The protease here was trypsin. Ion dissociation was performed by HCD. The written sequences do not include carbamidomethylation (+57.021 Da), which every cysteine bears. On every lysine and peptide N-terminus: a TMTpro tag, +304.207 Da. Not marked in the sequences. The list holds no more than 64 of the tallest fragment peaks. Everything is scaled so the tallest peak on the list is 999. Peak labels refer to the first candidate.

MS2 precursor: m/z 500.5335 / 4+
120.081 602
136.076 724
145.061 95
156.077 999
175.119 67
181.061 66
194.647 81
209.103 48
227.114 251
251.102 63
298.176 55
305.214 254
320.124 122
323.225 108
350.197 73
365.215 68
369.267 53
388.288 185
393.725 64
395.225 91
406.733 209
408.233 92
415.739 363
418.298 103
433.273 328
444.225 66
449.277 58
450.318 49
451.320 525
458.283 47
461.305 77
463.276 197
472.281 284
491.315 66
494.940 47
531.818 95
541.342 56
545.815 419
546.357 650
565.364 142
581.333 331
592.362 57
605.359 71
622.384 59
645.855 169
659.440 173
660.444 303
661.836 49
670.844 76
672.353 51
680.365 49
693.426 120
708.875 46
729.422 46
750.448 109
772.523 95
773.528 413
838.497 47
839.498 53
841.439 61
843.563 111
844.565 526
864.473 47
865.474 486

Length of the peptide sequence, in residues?
Number of residues: 13.

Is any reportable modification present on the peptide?
No, none to report.

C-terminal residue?
It is lysine (K).

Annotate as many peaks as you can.
- y1 +K, 451.32
- y2 +N, 565.36
- y3 +G, 622.38
- b3 +SLS, 592.36
- b4 +H, 729.42
- b4^2+, 365.22
- b5^2+ +T, 415.74
- b6^2+ +L, 472.28
- b7^2+ +F, 545.82
- b8^2+ +A, 581.33
- b9^2+ +E, 645.86
- y3-17, 605.36
- b5-18^2+, 406.73
- b6-18^2+, 463.28
- b10-18^2+, 680.37
- b11-18^2+, 708.88
- immonium F, 120.08
- tag ion, 305.21

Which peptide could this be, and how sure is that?
SLSHTLFAESGNK 99%

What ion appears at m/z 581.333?
That peak, m/z 581.333, is b8^2+: the first 8 residues (SLSHTLFA), charge 2+.